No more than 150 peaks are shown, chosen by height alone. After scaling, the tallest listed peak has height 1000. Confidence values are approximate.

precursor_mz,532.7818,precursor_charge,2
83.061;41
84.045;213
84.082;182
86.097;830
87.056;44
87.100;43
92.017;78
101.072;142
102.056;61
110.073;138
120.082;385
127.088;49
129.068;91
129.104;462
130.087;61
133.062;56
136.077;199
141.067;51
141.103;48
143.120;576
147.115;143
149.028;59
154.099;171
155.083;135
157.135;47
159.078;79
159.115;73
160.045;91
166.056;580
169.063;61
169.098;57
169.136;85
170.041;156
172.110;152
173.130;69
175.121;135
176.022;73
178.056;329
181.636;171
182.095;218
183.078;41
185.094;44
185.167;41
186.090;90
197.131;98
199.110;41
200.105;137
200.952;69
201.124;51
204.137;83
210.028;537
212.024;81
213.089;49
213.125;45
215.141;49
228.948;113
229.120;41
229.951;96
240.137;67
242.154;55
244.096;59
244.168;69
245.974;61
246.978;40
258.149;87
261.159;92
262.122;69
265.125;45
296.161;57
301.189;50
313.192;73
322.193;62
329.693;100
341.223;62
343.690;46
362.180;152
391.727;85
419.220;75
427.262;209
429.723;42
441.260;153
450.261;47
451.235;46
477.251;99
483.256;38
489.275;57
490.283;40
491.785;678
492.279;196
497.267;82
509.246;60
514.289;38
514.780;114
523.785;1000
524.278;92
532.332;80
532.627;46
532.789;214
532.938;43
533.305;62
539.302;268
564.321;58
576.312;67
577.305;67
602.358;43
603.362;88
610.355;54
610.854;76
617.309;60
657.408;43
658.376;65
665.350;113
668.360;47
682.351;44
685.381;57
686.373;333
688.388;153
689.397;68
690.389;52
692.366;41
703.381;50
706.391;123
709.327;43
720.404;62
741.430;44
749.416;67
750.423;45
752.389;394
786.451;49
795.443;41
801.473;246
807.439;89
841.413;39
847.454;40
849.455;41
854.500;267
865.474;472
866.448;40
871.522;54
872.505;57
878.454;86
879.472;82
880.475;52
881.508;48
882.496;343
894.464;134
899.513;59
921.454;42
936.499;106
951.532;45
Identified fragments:
- 166.06: y1 +M(ox)
- 265.13: y2 +V
- 362.18: y3 +P
- 509.25: y4 +F
- 665.35: y5 +R
- 752.39: y6 +S
- 865.47: y7 +L
- 936.50: y8 +A
- 200.11: b2 +QA
- 313.19: b3 +L
- 899.51: b8
- 450.26: b8²⁺
- 102.06: y1-CH4SO
- 201.12: y2-CH4SO
- 688.39: y6-CH4SO
- 801.47: y7-CH4SO
- 847.45: y7-H2O
- 872.51: y8-CH4SO
- 182.10: b2-H2O
- 183.08: b2-NH3
- 296.16: b3-NH3
- 539.30: b5-NH3
- 685.38: b6-H2O
- 686.37: b6-NH3
- 343.69: b6-NH3²⁺
- 391.73: b7-H2O²⁺
- 881.51: b8-H2O
- 882.50: b8-NH3
- 441.26: b8-H2O²⁺
- 101.07: a1
- 172.11: a2
- 871.52: a8
- 523.79: precursor-H2O²⁺
- 524.28: precursor-NH3²⁺
- 532.79: precursor²⁺
- 84.05: Imm-Q-NH3
- 86.10: Imm-L/I
- 120.08: Imm-F
- 87.10: Imm-L/I 13C
- 689.40: y6-CH4SO 13C
Hits:
- QALSRFPVM(ox) 99%
Molecular formula: C47H77N13O13S
Calculated monoisotopic mass: 1063.5485 Da
Mass error: +0.6 ppm
Backbone bonds with an ion: 8 of 8
Protein's organism: Mus musculus
Observed mass: 1063.549 Da
Order not shown by the fragments: none

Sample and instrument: Species of origin: Mus musculus. Recorded for this sample: material: keratinocytes; genotype: Cre-inducible TurboID-MAP3K1 transgenic. Enzyme used for proteolysis: trypsin. Instrument = Orbitrap Eclipse; fragmentation = HCD.